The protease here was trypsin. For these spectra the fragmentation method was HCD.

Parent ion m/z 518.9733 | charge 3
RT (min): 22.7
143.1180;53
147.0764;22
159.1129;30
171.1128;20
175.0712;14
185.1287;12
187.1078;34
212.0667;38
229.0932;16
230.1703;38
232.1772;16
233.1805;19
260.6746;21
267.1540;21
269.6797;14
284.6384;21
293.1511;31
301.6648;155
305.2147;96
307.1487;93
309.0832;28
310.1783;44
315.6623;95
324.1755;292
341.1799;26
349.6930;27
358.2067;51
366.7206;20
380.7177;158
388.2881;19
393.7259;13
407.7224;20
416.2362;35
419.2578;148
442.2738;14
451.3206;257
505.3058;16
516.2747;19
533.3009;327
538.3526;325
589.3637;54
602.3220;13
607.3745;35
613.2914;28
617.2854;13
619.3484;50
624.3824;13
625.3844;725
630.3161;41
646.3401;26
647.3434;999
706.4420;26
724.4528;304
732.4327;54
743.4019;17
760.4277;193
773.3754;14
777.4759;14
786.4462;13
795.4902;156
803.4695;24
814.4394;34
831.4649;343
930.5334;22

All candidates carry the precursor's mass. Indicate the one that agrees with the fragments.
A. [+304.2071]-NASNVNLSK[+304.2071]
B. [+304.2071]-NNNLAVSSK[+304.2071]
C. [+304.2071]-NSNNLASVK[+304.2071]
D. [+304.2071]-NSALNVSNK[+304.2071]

B, peptide [+304.2071]-NNNLAVSSK[+304.2071]. Matched b and y ion counts: 4 for A, 12 for B, 2 for C and 2 for D.

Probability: 99%
Matched peaks: 451.3206 y1, 538.3526 y2, 269.6797 y2++, 625.3844 y3, 724.4528 y4, 795.4902 y5, 419.2578 b1, 533.3009 b2, 647.3434 b3, 760.4277 b4, 831.4649 b5, 930.5334 b6, 260.6746 y2-H2O++, 607.3745 y3-H2O, 706.4420 y4-H2O, 777.4759 y5-H2O, 516.2747 b2-NH3, 630.3161 b3-NH3, 743.4019 b4-NH3, 814.4394 b5-NH3, 505.3058 a2, 619.3484 a3, 732.4327 a4, 803.4695 a5, 143.1180 internal AV-CO, 147.0764 internal SS-CO, 159.1129 internal VS-CO, 171.1128 internal AV, 175.0712 internal SS, 185.1287 internal LA, 187.1078 internal VS, 229.0932 internal NN, 305.2147 whole tag